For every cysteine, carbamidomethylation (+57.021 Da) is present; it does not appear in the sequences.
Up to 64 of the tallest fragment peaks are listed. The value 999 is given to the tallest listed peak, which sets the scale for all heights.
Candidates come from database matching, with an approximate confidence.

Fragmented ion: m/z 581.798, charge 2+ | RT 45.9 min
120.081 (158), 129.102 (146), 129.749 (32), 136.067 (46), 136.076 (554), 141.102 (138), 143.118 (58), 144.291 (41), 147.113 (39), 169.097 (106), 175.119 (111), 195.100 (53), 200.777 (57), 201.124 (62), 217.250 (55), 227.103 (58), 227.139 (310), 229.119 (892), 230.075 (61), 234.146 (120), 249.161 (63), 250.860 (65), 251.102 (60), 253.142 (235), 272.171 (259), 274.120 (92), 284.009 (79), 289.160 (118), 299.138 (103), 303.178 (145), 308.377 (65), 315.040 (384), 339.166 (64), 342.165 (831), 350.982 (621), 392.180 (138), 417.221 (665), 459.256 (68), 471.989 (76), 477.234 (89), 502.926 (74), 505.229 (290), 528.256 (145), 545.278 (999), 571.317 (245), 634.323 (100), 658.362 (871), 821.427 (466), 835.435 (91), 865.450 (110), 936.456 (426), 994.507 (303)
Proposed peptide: [Acetyl]-ALDYLQNQR
Estimated probability: 0.99
Mods: acetylation on the N-terminus; Molecular formula: C50H79N15O17; Taxon: Homo sapiens; Observed mass: 1161.581 Da; Order not shown by the fragments: A1-L2
Matched peaks:
mz,ion
175.119,y1
303.178,y2
417.221,y3
545.278,y4
658.362,y5
821.427,y6
936.456,y7
227.139,b2
342.165,b3
505.229,b4
528.256,y4-NH3
477.234,a4
201.124,int LD-CO
229.119,int LD
392.180,int LDY
136.076,Imm-Y

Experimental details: The sample is from Homo sapiens. Fragmentation type: HCD.